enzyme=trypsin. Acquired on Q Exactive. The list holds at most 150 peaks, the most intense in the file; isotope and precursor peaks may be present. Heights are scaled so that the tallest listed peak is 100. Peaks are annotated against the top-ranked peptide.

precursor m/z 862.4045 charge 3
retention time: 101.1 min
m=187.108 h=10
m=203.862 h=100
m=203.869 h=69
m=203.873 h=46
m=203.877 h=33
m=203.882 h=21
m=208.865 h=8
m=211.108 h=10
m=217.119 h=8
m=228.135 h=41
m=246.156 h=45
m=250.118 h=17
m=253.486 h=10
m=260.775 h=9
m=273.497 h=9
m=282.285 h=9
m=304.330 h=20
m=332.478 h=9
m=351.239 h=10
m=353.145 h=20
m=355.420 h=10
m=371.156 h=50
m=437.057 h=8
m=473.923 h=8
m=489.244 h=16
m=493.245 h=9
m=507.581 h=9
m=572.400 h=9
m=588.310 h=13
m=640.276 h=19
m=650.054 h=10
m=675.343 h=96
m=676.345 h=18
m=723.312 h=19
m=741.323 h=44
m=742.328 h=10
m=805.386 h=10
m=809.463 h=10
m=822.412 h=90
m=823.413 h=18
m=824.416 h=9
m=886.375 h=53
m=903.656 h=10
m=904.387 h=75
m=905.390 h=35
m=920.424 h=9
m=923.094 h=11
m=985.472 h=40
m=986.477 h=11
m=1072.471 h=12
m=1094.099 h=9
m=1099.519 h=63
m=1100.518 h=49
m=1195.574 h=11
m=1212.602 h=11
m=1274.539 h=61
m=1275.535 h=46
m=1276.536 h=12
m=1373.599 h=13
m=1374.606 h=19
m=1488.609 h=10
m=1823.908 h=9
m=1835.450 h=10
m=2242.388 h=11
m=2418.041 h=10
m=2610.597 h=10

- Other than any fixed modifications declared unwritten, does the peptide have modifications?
  Yes, the peptide has acetylation on the N-terminus.

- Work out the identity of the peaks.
  246.156  y2 +AR
489.244  y4 +NE
588.310  y5 +V
675.343  y6 +S
822.412  y7 +F
985.472  y8 +Y
493.245  y8(2+)
1099.519  y9 +N
1212.602  y10 +L
640.276  b5
741.323  b6 +T
904.387  b7 +Y
1072.471  b9 +PA
1274.539  b11 +SD
1373.599  b12 +V
805.386  y7-NH3
1195.574  y10-NH3
723.312  b6-H2O
886.375  b7-H2O
187.108  internal SV
228.135  internal LN
371.156  internal PASD
676.345  y6 M+1
742.328  b6 M+1
823.413  y7 M+1
824.416  y7 M+2
905.390  b7 M+1
986.477  y8 M+1
1100.518  y9 M+1
1275.535  b11 M+1
1276.536  b11 M+2
1374.606  b12 M+1

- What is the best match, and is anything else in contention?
  [Acetyl]-MELSHTYPASDVLNYFSVNEAR - confident

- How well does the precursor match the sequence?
  Theoretical m/z = 862.4041, thus error = +0.5 ppm.

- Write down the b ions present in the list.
  b5, b6, b7, b9, b11 and b12.

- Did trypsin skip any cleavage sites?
  None present.

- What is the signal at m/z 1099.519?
  The m/z 1099.519 peak is y9, meaning the last 9 residues (NYFSVNEAR), charge 1+.